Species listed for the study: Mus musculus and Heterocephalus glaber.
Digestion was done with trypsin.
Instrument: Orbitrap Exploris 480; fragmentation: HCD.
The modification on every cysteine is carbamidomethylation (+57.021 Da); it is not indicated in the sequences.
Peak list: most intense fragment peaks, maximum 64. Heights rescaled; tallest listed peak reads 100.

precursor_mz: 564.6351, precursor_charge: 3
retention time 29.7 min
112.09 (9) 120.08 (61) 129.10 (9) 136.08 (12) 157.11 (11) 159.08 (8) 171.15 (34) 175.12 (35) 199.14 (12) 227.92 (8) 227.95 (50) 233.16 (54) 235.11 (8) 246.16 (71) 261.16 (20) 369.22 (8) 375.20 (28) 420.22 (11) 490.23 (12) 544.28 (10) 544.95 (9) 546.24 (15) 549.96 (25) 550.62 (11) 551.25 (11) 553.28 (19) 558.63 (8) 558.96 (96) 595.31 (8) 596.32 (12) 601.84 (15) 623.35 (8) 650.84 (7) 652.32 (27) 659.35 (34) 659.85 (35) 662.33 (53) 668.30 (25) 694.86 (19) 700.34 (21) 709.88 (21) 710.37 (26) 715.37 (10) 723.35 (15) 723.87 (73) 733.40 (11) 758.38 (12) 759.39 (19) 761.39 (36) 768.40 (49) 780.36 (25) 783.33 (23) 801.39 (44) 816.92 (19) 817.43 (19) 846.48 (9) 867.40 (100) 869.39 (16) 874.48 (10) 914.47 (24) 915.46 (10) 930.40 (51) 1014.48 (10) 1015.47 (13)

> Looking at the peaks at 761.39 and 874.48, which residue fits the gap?
That is a gap of 113.09, so it matches leucine or isoleucine (L/I) (residue mass 113.08).

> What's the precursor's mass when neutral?
Taking the proton mass 1.00728 off the m/z and then multiplying by 3 gives 1690.883 Da.

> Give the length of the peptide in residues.
15 amino acid residues.

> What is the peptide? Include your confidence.
RFSGDVVLTARDEAR
Confidence: 0.99
Next best: none

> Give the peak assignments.
| m/z | ion |
|---|---|
| 112.09 | R-NH3 immonium |
| 120.08 | F immonium |
| 157.11 | y_1-H2O |
| 171.15 | internal VV-CO |
| 175.12 | y_1 |
| 199.14 | internal VV |
| 235.11 | internal FS |
| 246.16 | y_2 |
| 375.20 | y_3 |
| 490.23 | y_4 |
| 546.24 | b_5-NH3 |
| 558.63 | prec-H2O+++ |
| 558.96 | prec-NH3+++ |
| 601.84 | b_11++ |
| 650.84 | b_12-NH3++ |
| 659.35 | b_12++ |
| 659.85 | b_12++ iso1 |
| 662.33 | b_6 |
| 694.86 | y_13++ |
| 700.34 | y_6-NH3 |
| 715.37 | b_13-NH3++ |
| 723.87 | b_13++ |
| 733.40 | a_7 |
| 759.39 | b_14++ |
| 761.39 | b_7 |
| 768.40 | y_14++ |
| 801.39 | y_7-NH3 |
| 846.48 | a_8 |
| 874.48 | b_8 |
| 914.47 | y_8-NH3 |
Further peaks fit a co-eluting peptide: LFSGATMASSR/2 at m/z 564.28, with b_2 261.16, y_4 420.22, y_7 723.35, y_8 780.36, y_9 867.40